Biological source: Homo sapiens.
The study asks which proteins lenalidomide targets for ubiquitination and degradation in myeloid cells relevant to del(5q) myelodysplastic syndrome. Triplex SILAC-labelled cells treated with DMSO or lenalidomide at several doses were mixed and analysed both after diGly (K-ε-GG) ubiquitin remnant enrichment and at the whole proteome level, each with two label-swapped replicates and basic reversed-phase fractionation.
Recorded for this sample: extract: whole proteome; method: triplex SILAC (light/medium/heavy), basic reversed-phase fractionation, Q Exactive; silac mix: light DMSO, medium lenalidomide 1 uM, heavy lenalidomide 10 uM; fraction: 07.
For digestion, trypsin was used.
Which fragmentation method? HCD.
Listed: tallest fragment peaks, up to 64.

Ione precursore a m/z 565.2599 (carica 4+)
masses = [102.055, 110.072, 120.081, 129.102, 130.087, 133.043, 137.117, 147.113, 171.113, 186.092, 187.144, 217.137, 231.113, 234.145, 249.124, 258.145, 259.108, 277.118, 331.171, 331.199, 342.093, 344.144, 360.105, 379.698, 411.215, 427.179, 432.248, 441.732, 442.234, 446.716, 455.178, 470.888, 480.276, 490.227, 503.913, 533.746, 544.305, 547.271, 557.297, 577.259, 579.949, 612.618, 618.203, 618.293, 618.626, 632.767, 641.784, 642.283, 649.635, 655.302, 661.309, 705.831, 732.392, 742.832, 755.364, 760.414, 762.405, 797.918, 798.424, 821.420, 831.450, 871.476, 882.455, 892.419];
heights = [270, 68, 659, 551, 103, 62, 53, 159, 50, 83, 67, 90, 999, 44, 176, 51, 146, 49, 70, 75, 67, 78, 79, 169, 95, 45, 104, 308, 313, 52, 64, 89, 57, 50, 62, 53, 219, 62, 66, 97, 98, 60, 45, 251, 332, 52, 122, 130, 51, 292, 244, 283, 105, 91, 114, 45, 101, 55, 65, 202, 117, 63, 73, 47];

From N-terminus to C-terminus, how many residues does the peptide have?
Length: 20 residues.

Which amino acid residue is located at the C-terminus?
Lysine, K.

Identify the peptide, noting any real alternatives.
EFEDDLVKESSSC[Carbamidomethyl]GKDTPSK
Probability: 0.99

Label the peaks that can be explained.
147.113 = y1 | 234.145 = y2 | 331.199 = y3 | 432.248 = y4 | 547.271 = y5 | 732.392 = y7 | 892.419 = y8 | 446.716 = y8^2 | 490.227 = y9^2 | 533.746 = y10^2 | 577.259 = y11^2 | 641.784 = y12^2 | 705.831 = y13^2 | 470.888 = y13^3 | 755.364 = y14^2 | 503.913 = y14^3 | 579.949 = y16^3 | 618.293 = y17^3 | 661.309 = y18^3 | 277.118 = b2 | 129.102 = y1-H2O | 130.087 = y1-NH3 | 259.108 = b2-H2O | 618.203 = b5-H2O | 102.055 = a1 | 249.124 = a2 | 258.145 = internal-KE | 342.093 = internal-EDD-H2O | 344.144 = internal-DDL | 360.105 = internal-EDD | 442.234 = internal-KDTP | 120.081 = F immonium | 133.043 = C(cam) immonium | 618.626 = y17^3 M+1 | 642.283 = y12^2 M+1